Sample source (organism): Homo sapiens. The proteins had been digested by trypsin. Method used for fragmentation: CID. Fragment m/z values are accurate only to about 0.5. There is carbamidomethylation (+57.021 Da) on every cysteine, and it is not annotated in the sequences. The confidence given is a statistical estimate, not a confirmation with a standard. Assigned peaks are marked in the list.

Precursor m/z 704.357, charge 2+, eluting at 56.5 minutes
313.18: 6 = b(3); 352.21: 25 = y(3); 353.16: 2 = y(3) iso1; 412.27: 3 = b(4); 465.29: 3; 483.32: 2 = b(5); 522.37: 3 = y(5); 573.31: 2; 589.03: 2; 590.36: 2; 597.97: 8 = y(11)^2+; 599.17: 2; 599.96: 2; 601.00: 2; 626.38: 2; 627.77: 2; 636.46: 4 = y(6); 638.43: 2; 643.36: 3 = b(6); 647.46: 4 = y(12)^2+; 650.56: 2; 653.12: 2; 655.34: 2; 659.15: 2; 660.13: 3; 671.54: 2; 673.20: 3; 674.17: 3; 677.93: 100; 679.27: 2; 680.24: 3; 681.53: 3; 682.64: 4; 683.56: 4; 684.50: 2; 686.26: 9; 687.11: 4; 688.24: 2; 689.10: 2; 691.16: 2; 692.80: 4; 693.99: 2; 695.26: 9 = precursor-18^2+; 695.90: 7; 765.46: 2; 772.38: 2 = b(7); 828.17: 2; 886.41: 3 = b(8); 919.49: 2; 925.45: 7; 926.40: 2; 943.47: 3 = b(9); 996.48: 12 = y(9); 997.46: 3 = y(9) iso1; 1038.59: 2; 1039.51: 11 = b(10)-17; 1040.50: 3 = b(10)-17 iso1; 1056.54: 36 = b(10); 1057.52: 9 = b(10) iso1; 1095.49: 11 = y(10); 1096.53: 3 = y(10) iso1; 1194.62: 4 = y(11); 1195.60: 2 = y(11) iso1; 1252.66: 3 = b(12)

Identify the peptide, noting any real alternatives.
1. NVVVACENGLPVH (0.99)

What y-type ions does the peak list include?
y3, y5, y6, y9, y10, y11 and y12.